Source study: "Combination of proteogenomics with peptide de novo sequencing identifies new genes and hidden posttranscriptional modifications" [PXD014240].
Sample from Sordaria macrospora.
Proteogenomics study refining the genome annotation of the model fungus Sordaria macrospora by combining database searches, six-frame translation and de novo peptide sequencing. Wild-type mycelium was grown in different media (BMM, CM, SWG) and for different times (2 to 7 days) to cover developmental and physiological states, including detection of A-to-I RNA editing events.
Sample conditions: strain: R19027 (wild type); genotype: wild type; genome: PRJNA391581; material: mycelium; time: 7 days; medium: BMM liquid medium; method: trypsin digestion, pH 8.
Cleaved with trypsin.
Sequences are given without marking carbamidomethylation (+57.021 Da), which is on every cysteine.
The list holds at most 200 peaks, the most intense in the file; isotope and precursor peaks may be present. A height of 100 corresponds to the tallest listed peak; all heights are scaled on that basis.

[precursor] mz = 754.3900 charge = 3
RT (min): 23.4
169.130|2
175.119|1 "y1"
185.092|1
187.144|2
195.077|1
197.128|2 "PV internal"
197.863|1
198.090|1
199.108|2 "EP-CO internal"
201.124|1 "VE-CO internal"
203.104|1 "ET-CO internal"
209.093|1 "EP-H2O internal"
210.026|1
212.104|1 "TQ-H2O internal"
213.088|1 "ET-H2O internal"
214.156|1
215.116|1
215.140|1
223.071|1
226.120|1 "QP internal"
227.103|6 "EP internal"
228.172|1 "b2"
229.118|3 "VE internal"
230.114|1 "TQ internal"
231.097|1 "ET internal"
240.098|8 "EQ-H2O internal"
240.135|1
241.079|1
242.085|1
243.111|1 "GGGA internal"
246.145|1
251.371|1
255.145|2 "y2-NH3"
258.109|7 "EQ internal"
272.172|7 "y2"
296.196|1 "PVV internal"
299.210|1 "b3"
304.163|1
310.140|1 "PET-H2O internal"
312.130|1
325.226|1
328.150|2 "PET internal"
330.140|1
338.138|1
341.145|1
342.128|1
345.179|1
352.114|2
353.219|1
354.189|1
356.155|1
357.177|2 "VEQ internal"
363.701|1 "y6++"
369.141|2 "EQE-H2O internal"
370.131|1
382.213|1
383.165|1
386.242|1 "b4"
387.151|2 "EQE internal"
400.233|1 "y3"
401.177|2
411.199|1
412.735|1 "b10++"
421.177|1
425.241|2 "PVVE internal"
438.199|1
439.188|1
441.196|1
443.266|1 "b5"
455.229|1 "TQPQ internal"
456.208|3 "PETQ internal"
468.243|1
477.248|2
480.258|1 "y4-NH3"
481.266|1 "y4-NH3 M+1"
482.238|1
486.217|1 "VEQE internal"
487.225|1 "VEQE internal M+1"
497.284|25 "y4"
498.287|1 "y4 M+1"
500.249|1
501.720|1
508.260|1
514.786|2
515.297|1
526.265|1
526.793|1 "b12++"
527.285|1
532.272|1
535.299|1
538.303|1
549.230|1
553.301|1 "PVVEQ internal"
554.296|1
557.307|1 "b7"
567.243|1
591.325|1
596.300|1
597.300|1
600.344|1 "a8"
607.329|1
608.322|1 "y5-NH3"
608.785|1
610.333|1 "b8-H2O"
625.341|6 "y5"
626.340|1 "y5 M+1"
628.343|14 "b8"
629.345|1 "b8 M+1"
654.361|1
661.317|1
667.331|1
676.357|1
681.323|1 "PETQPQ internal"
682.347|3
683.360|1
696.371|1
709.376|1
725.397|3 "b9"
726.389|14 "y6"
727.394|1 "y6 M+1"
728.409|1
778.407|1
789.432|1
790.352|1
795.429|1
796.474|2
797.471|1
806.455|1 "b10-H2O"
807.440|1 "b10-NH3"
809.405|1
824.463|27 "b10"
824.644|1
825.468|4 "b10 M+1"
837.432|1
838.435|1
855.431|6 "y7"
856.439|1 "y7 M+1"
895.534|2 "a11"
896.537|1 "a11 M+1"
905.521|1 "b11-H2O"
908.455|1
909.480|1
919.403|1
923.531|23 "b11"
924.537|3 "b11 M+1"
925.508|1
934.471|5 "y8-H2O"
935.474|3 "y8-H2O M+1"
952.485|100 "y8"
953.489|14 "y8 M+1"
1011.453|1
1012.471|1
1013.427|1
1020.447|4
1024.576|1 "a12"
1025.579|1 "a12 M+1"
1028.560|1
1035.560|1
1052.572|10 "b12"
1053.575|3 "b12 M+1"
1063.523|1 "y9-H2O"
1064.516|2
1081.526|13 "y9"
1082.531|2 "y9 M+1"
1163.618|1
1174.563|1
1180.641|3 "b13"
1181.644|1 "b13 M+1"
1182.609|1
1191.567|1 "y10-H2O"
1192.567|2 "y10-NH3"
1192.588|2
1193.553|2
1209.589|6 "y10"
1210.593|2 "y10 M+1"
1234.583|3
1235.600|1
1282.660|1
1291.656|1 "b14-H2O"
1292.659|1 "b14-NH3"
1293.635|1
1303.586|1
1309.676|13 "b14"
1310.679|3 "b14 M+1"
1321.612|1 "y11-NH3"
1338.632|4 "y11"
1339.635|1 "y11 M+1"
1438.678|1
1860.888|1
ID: KVASGGGAPVVEQEPETQPQPR (secure)
Elemental formula: C96H157N29O34
Share of listed intensity explained: 86%
Backbone bonds with an ion: 19 of 21
Observed mass: 2260.148 Da